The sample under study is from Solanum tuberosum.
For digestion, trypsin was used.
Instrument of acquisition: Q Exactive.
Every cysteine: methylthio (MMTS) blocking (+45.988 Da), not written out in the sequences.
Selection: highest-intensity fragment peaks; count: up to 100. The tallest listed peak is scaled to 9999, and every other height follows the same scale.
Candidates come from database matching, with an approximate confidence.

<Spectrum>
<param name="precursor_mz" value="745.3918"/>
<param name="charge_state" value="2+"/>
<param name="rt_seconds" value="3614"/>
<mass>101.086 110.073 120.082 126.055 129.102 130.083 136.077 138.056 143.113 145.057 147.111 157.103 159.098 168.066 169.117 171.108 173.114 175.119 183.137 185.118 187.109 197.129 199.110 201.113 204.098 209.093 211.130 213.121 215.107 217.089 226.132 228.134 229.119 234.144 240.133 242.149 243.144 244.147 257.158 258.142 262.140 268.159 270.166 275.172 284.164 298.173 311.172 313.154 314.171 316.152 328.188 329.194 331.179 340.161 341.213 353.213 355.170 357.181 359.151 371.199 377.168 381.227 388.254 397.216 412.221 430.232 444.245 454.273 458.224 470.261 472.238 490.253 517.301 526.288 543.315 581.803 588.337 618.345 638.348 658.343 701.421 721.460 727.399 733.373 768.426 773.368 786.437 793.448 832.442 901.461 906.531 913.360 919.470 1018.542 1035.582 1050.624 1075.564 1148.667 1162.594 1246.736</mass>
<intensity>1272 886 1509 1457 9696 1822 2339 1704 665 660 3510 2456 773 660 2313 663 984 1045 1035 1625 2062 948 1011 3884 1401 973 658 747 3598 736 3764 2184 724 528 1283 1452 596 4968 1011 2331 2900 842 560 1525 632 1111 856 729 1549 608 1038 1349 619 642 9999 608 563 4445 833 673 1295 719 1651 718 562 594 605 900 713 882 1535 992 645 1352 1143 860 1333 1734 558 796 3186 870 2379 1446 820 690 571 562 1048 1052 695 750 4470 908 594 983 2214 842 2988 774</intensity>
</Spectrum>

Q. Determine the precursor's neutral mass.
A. 1488.769 Da [(m/z − 1.00728) × 2].

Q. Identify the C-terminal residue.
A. The residue is lysine (K).

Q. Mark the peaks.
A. 147.111 -> y1, 262.140 -> y2, 377.168 -> y3, 490.253 -> y4, 618.345 -> y5, 733.373 -> y6, 832.442 -> y7, 919.470 -> y8, 1018.542 -> y9, 1075.564 -> y10, 1162.594 -> y11, 581.803 -> y11++, 638.348 -> y12++, 328.188 -> b3, 472.238 -> b5, 658.343 -> b7, 129.102 -> y1-H2O, 359.151 -> y3-H2O, 901.461 -> y8-H2O, 187.109 -> a2, 444.245 -> a5, 316.152 -> internal DIS, 430.232 -> internal SVDK

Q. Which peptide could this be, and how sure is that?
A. VDISGVSVDKIDDK
Confidence: confident, 99%
Lower-ranked matches: none in contention

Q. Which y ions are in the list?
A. y1, y2, y3, y4, y5, y6, y7, y8, y9, y10, y11 and y12.